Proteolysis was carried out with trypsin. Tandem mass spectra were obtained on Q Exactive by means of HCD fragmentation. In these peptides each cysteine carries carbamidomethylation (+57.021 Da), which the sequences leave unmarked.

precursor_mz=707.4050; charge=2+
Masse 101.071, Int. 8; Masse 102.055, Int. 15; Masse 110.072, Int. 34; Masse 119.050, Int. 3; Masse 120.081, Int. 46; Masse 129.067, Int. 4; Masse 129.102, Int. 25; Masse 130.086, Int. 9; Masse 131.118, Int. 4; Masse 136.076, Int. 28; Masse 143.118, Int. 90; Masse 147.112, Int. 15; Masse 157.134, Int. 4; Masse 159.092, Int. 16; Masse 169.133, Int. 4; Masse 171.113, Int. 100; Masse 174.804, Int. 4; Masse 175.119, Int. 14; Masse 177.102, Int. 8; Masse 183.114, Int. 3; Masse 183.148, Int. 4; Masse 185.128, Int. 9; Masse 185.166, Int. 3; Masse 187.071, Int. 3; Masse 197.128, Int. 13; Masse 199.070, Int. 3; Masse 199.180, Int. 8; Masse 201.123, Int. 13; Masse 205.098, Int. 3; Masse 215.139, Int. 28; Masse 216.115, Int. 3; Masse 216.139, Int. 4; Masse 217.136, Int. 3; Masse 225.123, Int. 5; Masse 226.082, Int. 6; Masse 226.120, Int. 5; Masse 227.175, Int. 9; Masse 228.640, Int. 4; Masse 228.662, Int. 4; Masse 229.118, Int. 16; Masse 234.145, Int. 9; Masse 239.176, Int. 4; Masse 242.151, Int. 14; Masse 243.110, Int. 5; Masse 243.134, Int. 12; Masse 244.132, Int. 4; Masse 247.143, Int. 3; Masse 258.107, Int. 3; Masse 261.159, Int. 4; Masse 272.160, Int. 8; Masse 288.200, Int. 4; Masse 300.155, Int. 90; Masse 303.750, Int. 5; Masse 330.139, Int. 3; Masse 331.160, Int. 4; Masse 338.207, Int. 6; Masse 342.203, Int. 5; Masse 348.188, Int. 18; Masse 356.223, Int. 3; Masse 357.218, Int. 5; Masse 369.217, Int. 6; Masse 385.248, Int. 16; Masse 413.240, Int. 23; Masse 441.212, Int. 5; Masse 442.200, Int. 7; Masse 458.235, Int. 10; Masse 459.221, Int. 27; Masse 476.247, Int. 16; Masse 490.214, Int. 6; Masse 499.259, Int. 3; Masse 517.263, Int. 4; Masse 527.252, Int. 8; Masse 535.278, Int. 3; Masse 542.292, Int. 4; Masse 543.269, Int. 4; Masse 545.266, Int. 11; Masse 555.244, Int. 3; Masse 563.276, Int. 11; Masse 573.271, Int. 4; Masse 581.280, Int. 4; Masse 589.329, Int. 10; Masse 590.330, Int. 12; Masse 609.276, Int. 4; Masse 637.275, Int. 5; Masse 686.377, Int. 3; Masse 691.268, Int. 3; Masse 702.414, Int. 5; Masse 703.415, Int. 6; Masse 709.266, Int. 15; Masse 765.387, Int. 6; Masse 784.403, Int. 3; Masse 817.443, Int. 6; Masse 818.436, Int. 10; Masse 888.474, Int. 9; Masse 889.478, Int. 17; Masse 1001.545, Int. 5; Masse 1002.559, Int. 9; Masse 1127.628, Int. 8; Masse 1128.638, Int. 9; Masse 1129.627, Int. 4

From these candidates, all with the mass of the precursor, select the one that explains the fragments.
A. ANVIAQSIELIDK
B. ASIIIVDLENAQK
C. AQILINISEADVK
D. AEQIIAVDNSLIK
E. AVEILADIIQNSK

The answer is E. Ion types: b and y; matched: 2 for A, 3 for B, 1 for C, 1 for D and 11 for E.

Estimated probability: 90%
Fragment matches: 171.11 b2; 143.12 a2; 300.16 b3; 215.14 internal EI-CO; 459.22 y4-NH3; 129.10 y1-H2O; 413.24 b4; 348.19 y3; 476.25 y4; 229.12 internal VE; 147.11 y1; 102.06 Imm-E; 242.15 internal IQ; 201.12 internal VE-CO; 243.13 internal EI; 589.33 y5; 458.24 y4-H2O; 185.13 internal LA; 227.18 internal IL; 888.47 y8; 130.09 y1-NH3; 234.15 y2; 199.18 internal IL-CO; 272.16 a3; 101.07 Imm-Q; 817.44 y7; 702.41 y6; 225.12 internal EI-H2O; 342.20 internal VEI; 243.11 internal QN; 157.13 internal LA-CO; 331.16 y3-NH3; 187.07 internal AD; 330.14 internal QNS